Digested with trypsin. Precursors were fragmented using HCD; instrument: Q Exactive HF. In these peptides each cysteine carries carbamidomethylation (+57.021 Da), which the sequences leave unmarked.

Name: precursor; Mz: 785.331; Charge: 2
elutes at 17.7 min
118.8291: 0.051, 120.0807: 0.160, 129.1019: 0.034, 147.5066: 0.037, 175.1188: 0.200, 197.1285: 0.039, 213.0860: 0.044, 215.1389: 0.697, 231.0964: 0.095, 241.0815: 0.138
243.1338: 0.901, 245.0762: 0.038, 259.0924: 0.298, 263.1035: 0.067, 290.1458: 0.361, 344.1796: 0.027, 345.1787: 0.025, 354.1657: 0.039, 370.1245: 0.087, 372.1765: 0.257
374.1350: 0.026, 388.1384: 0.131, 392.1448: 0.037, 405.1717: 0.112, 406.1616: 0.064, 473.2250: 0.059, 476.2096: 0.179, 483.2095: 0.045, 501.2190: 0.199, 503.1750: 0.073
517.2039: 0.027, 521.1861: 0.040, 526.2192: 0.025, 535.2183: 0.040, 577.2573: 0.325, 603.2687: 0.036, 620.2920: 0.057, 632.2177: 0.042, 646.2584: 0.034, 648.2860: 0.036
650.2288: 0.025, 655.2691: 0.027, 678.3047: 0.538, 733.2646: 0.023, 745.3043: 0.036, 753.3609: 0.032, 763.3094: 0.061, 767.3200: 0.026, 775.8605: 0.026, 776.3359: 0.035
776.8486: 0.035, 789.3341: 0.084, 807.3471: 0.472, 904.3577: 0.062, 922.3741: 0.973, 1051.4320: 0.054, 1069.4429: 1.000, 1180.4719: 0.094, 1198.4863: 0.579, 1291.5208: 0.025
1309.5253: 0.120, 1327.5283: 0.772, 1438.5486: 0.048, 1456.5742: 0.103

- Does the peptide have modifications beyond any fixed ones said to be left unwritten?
  No modification to report.

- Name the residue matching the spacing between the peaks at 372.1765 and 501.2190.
  A gap of 129.0425 fits glutamate (E), residue mass 129.0426.

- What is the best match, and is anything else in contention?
  1. LEEEFDETTADDR [almost certain]

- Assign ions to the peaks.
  [(175.1188, "y1"), (290.1458, "y2"), (405.1717, "y3"), (476.2096, "y4"), (577.2573, "y5"), (678.3047, "y6"), (807.3471, "y7"), (922.3741, "y8"), (1069.4429, "y9"), (1198.4863, "y10"), (1327.5283, "y11"), (1456.5742, "y12"), (243.1338, "b2"), (372.1765, "b3"), (501.2190, "b4"), (648.2860, "b5"), (763.3094, "b6"), (789.3341, "y7-18"), (904.3577, "y8-18"), (1051.4320, "y9-18"), (526.2192, "y9-18^2"), (1180.4719, "y10-18"), (1309.5253, "y11-18"), (1438.5486, "y12-18"), (354.1657, "b3-18"), (483.2095, "b4-18"), (745.3043, "b6-18"), (215.1389, "a2"), (344.1796, "a3"), (473.2250, "a4"), (620.2920, "a5"), (213.0860, "int. ET-18"), (231.0964, "int. ET"), (241.0815, "int. EE-18"), (245.0762, "int. DE"), (259.0924, "int. EE"), (263.1035, "int. FD"), (374.1350, "int. EFD-18"), (392.1448, "int. EFD"), (406.1616, "int. EEF"), (521.1861, "int. EEFD"), (120.0807, "Imm-F")]

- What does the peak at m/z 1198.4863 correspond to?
  Identity of m/z 1198.4863: y10 - the last 10 residues (EFDETTADDR), charge 1+.